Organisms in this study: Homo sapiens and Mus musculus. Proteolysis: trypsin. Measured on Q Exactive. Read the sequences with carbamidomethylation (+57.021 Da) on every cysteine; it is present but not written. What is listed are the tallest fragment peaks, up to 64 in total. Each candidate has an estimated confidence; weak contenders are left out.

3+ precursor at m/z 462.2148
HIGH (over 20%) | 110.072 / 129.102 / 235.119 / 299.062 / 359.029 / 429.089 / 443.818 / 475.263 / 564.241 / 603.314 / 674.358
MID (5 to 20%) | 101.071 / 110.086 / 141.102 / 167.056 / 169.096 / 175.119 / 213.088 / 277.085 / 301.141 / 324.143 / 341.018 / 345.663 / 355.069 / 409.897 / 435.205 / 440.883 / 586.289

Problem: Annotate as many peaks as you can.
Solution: {"y1": 175.119, "y4": 475.263, "y6": 674.358, "b2": 235.119, "b5": 564.241, "y5-NH3": 586.289, "precursor-CH4SO+++": 440.883, "internal-EM[Oxidation]": 277.085, "Q immonium": 101.071, "H immonium": 110.072}

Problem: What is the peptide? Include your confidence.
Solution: HPEAEM[Oxidation]AQNSVR - near certain, 99%

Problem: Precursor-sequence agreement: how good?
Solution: m/z (calc) = 462.2140; error = +1.8 ppm.